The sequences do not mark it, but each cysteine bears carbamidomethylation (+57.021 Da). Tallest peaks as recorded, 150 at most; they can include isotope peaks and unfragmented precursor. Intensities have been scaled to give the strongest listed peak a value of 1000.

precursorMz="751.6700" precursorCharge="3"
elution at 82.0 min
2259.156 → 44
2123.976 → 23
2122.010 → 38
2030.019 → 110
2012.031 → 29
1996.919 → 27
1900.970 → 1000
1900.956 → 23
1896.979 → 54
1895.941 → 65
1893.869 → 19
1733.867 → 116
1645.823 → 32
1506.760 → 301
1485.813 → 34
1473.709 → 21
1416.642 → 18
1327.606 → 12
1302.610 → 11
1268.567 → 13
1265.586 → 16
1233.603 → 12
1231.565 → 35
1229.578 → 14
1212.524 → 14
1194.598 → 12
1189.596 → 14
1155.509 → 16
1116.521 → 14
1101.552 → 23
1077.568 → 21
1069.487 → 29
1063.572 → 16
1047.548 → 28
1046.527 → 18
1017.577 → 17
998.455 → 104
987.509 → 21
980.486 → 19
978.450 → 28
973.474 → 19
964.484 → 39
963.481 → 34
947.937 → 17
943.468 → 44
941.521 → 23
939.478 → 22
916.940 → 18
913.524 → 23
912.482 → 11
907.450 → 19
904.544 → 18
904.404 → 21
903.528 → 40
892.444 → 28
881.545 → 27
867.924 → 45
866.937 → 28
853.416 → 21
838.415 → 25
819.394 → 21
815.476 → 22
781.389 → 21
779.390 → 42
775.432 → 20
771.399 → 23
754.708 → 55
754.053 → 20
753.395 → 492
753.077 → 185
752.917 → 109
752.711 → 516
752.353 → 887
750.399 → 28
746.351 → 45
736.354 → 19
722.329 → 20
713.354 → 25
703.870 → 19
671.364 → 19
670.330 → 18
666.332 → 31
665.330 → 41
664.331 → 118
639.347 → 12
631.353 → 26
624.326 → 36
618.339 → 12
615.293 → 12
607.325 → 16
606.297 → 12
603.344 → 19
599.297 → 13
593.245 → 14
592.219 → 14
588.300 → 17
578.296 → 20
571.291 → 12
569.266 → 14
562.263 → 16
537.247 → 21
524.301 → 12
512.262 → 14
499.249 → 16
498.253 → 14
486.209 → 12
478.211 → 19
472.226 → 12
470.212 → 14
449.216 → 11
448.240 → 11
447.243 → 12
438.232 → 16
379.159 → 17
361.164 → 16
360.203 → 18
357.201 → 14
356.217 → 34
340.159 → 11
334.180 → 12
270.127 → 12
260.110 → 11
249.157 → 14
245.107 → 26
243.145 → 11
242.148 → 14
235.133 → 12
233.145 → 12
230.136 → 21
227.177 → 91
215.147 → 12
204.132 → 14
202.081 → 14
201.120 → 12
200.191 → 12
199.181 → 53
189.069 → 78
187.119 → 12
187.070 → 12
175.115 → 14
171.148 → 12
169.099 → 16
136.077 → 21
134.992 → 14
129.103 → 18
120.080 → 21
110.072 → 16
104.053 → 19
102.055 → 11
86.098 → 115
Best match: MGATCAFVDAEHALDPEYAGK
Assignment confidence: 90%
Modifications: only the fixed ones
Calculated monoisotopic mass: 2251.9878 Da
Explained intensity: 10%
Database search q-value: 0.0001
Labelled peaks: 86.098 immonium L/I, 102.055 immonium E, 104.053 immonium M, 110.072 immonium H, 120.080 immonium F, 129.103 y1-H2O, 136.077 immonium Y, 189.069 b2, 204.132 y2, 260.110 b3, 438.232 y4, 592.219 b6, 606.297 y11-H2O++, 615.293 y11++, 664.331 y6, 665.330 y6 isotope, 666.332 y6 2nd isotope, 892.444 y8, 963.481 y9, 964.484 y9 isotope, 1229.578 y11

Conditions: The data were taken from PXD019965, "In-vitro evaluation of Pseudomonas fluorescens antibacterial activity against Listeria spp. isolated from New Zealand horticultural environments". Sample organism: Pseudomonas fluorescens. Sample details: material: cells; medium: BHI broth; time: 24 h growth; extract: whole-cell lysate, tryptic digest. Protein digestion was performed with trypsin. Acquisition was done on TripleTOF 6600.